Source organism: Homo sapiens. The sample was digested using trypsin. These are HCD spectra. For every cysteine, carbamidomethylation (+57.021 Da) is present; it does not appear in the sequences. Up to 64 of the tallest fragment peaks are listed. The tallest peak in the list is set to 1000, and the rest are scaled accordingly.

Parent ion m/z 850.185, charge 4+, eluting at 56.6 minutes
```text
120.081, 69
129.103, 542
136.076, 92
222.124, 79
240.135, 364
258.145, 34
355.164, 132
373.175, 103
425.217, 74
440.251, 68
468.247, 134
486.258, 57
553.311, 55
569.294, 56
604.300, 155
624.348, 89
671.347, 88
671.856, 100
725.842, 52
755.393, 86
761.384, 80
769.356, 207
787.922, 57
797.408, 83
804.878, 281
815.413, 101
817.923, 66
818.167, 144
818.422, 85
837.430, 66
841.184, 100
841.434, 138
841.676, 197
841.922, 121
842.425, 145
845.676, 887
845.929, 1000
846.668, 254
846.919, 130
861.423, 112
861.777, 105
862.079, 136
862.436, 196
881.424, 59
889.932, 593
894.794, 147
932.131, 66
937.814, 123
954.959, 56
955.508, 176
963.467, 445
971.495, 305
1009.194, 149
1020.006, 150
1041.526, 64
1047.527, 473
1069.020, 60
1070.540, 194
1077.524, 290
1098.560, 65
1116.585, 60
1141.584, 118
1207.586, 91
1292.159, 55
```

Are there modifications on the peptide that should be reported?
Modifications to report: none.

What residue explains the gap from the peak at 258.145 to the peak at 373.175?
The observed gap, 115.030, agrees with the residue mass of aspartate (D), 115.027.

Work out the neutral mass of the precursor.
Result 3396.711 Da; calc: (m/z − 1.00728) × 4.

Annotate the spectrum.
120.081 -> Imm-F; 136.076 -> Imm-Y; 240.135 -> b2-H2O; 258.145 -> b2; 355.164 -> b3-H2O; 373.175 -> b3; 425.217 -> y3; 468.247 -> b4-H2O; 486.258 -> b4; 553.311 -> y4; 569.294 -> b5-H2O; 604.300 -> y10^2+; 624.348 -> y5; 671.347 -> b12-H2O^2+; 725.842 -> y12^2+; 755.393 -> y6; 761.384 -> y20^3+; 769.356 -> y13^2+; 797.408 -> b7-H2O; 804.878 -> y14^2+; 815.413 -> b7; 817.923 -> y29^4+; 818.167 -> y29^4+ isotope; 818.422 -> y29^4+ 2nd isotope; 842.425 -> y7; 845.676 -> p-H2O^4+; 845.929 -> p-NH3^4+; 861.423 -> y15^2+; 861.777 -> y23^3+; 881.424 -> y16-NH3^2+; 889.932 -> y16^2+; 894.794 -> y24^3+; 937.814 -> y25^3+; 954.959 -> y17-NH3^2+; 955.508 -> y8; 963.467 -> y17^2+; 971.495 -> y26^3+; 1009.194 -> y27^3+; 1020.006 -> y18^2+; 1047.527 -> y28^3+; 1069.020 -> y19-NH3^2+; 1070.540 -> y9; 1077.524 -> y19^2+; 1098.560 -> b10-H2O; 1116.585 -> b10; 1141.584 -> y20^2+; 1207.586 -> y10; 1292.159 -> y23^2+

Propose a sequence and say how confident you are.
EKDLTEVSTLKDLFGLASNEHDLSMAKYSR [confident, 99%]